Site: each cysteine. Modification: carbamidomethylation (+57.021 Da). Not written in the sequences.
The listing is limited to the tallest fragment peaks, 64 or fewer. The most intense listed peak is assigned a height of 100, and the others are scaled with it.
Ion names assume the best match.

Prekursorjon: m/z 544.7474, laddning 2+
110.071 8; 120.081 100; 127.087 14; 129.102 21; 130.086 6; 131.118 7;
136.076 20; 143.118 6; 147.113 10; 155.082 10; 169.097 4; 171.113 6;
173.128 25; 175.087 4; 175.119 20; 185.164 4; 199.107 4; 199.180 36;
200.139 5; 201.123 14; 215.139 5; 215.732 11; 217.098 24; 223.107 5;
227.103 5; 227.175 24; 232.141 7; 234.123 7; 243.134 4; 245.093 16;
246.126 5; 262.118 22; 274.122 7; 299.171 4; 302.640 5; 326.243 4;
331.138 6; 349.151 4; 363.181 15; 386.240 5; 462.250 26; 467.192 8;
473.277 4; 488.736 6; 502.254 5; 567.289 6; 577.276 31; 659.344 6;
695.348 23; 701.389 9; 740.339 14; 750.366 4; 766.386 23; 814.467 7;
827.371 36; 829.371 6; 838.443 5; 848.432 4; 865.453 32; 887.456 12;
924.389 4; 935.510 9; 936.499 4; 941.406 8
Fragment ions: y1 +R (175.119); y2 +G (232.141); y3 +M (363.181); y4 +V (462.250); y5 +D (577.276); y6 +Y (740.339); y7 +S (827.371); y8 +N (941.406); b2 +FN (262.118); b3 +S (349.151); y8-NH3 (924.389); b2-NH3 (245.093); b3-H2O (331.138); a2 (234.123); immonium F (120.081); immonium Y (136.076)
Call: FNSYDVMGR, probability 99%
PTMs: none | Calculated monoisotopic mass: 1087.4757 Da | Precursor error: +4.2 ppm | Share of listed intensity explained: 42% | Bonds covered: 8 of 8 | Source protein: RRM domain-containing protein (LOC100835994, I1J161) | Location: 140-148 | Species: Brachypodium distachyon | Observed mass: 1087.480 Da

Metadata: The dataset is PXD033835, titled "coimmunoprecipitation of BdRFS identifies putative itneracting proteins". The biological source of the sample is Brachypodium distachyon. Sample conditions: material: leaf; health: healthy; extract: co-immunoprecipitation eluate, in-gel trypsin digest. The sample was digested using trypsin. Measured on Q Exactive HF (HCD).